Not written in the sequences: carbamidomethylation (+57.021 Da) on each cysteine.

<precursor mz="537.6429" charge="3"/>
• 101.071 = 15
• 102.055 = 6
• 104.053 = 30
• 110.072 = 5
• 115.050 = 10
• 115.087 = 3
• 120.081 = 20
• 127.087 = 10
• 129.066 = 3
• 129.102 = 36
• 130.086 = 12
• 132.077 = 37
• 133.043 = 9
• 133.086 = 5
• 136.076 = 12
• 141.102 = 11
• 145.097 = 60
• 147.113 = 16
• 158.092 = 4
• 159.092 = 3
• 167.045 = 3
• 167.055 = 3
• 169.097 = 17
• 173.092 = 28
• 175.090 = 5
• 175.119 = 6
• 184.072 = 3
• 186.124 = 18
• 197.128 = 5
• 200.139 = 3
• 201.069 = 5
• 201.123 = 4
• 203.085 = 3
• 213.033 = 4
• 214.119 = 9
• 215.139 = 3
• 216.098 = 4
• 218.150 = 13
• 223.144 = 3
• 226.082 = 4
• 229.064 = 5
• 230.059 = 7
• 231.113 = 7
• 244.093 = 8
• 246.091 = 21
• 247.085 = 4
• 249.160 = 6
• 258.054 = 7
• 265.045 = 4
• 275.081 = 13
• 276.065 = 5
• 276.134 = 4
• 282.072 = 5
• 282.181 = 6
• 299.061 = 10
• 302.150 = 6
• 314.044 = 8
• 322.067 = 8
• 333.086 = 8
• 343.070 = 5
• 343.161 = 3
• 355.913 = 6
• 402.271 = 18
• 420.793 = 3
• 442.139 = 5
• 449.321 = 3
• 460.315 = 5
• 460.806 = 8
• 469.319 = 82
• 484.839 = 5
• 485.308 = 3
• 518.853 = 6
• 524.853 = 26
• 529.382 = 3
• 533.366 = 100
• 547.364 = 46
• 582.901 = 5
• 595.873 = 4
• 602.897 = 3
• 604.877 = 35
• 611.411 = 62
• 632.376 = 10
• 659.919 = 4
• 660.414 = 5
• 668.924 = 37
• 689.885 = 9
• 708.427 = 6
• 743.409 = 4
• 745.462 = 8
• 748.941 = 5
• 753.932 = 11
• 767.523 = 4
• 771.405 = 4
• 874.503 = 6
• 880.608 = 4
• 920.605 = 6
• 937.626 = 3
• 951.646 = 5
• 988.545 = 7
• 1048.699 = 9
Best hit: NCDGVPALVRLLRK
Conf.: 0.99
PTMs: only the fixed ones; Molecular formula: C69H123N23O19S; Theoretical neutral mass: 1609.9086 Da; Bond coverage: 9 of 13; Measured neutral mass: 1609.907 Da
Annotation: 533.366: y9^2+ | 611.411: y11^2+ | 668.924: y12^2+ | 129.102: y1-H2O | 524.853: y9-NH3^2+ | 147.113: y1 | 275.081: b2 | 130.086: y1-NH3 | 133.043: immonium C(cam) | 1048.699: y9-NH3 | 333.086: CDG internal | 258.054: b2-NH3 | 282.181: PAL internal | 582.901: y10^2+ | 660.414: y12-NH3^2+ | 748.941: y13^2+ | 484.839: y8^2+ | 951.646: y8-NH3 | 880.608: y7-NH3 | 659.919: y12-H2O^2+ | 767.523: y6-NH3 | 247.085: a2 | 602.897: y11-NH3^2+ | 529.382: y4 | 200.139: y3-NH3^2+ | 449.321: y7^2+

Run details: This one is from Mus musculus. Proteins were proteolysed with trypsin. Fragmented by HCD.